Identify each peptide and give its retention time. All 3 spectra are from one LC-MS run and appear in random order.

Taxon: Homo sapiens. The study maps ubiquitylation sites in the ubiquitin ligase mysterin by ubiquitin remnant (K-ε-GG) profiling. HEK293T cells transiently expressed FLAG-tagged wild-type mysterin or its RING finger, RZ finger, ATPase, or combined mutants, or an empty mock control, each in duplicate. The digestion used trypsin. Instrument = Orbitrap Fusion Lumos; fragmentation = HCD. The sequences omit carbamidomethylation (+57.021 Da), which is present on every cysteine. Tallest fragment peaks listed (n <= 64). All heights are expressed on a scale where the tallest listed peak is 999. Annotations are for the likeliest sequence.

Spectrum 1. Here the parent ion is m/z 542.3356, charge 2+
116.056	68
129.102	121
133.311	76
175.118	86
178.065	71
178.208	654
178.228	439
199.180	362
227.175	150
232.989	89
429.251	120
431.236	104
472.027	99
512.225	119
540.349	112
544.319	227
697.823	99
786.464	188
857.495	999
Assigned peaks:
175.118	y1
199.180	a2
227.175	b2
429.251	y6^2
431.236	y3
540.349	b4
544.319	y4
786.464	y5
857.495	y6
Likeliest peptide: IIAK(+114.04)IQQR
Confidence: 99%
Other candidates: nothing close
Recorded at 38.4 min

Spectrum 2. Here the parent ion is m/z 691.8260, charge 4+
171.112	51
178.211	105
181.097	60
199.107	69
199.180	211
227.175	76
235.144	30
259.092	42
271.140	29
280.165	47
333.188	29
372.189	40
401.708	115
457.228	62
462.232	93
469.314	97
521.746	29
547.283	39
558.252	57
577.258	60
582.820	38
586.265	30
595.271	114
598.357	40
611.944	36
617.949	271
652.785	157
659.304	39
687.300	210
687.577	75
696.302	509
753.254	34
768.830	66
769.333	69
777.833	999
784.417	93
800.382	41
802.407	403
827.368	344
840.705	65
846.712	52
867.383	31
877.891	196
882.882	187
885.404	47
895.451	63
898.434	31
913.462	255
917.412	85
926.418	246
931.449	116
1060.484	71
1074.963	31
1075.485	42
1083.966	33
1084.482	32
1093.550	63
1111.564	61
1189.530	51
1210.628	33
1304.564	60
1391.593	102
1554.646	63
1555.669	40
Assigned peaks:
171.112	int(PT-CO)
181.097	int(PT-H2O)
199.107	int(PT)
199.180	a2
227.175	b2
259.092	int(EE)
333.188	y3
372.189	int(K(+114.04)E)
401.708	y7^2
462.232	y4
469.314	b3
521.746	y9-H2O^2
547.283	b9-H2O^2
558.252	int(K(+114.04)EGE)
577.258	y5
586.265	y10-H2O^2
595.271	y10^2
598.357	b4
617.949	y16^3
652.785	y11^2
687.300	y12-H2O^2
687.577	p-NH3^4
696.302	y12^2
768.830	y13-H2O^2
769.333	y13-H2O^2 M+1
777.833	y13^2
784.417	b6
802.407	y7
827.368	y14^2
846.712	y21^3
877.891	y15^2
895.451	b7-H2O
913.462	b7
926.418	y16^2
931.449	y8
1060.484	y9
1074.963	y19-H2O^2
1083.966	y19^2
1093.550	b9-H2O
1111.564	b9
1189.530	y10
1210.628	b10
1304.564	y11
1391.593	y12
1554.646	y13
Likeliest peptide: LLK(+114.04)EGEEPTVYSDEEEPKDESAR
Confidence: 99%
Other candidates: nothing close
Recorded at 52.9 min

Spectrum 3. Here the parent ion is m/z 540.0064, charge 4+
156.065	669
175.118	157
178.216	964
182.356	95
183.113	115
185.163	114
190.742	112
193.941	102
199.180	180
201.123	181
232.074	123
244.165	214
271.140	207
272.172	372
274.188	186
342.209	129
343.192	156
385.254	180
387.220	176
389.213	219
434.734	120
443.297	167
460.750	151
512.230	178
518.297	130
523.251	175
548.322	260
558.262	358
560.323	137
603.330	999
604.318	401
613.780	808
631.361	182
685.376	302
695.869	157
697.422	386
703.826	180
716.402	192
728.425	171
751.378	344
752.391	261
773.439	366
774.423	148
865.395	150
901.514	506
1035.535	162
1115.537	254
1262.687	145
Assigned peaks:
175.118	y1
272.172	y2
343.192	y5^2
385.254	y3
548.322	y4
558.262	y9^2
604.318	b4
613.780	y10-NH3^2
685.376	y5
703.826	y11^2
751.378	b5
Likeliest peptide: K(+114.04)DVFFYQADDEHYIPR
Confidence: 99%
Other candidates: nothing close
Recorded at 66.9 min